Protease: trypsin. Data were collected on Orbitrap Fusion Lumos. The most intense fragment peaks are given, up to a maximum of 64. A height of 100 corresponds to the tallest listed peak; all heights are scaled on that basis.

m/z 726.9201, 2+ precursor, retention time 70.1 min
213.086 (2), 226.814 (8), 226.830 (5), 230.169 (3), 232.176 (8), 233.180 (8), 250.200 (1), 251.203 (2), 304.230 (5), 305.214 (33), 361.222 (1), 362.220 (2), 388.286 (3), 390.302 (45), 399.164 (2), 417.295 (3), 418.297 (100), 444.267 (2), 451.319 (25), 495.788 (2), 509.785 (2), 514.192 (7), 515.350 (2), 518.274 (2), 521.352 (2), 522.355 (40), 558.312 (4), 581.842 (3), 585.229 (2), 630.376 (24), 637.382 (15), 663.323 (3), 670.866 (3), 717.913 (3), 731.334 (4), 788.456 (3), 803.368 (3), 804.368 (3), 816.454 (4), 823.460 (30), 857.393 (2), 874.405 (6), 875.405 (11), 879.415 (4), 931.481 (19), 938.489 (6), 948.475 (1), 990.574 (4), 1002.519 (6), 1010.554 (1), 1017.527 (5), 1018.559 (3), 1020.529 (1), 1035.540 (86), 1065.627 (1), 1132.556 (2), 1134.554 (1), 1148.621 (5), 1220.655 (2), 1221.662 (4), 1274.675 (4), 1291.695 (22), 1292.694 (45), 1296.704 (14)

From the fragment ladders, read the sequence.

The neutral mass calculated from the precursor m/z 726.9201 and charge 2+ is 1451.826 Da.

y series, C-terminal end first, starting from the mass of water plus a proton (19.018):
y1 451.319: +432.301 = K(+304.21)
y2 522.355: +71.036 = A
y3 637.382: +115.027 = D
y4 823.460: +186.078 = W
y5 938.489: +115.029 = D
y6 1035.540: +97.051 = P
Last y ion to MH+: 417.29 = L/I with the terminal +304.21

Take a proton (1.007) as the start and read the b series from the N-terminus:
b1 418.297: +417.290 = L/I with the terminal +304.21
b2 515.350: +97.053 = P
b3 630.376: +115.026 = D
b4 816.454: +186.078 = W
b5 931.481: +115.027 = D
b6 1002.519: +71.038 = A
What is left from the last b ion to MH+ less water: 432.30 = K(+304.21)

(tmtpro)-LPDWDAK(tmtpro) is the matched peptide, and its calculated mass is 1451.827 Da. Telling L from I takes more than these masses.

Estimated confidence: 99%
Fragment assignments: 213.086 is int PD; 305.214 is whole tag; 390.302 is a1; 399.164 is int PDW; 418.297 is b1; 451.319 is y1; 514.192 is int PDWD; 515.350 is b2; 518.274 is y6^2; 522.355 is y2; 585.229 is int PDWDA; 630.376 is b3; 637.382 is y3; 717.913 is prec-18^2; 788.456 is a4; 816.454 is b4; 823.460 is y4; 931.481 is b5; 938.489 is y5; 1002.519 is b6; 1017.527 is y6-18; 1035.540 is y6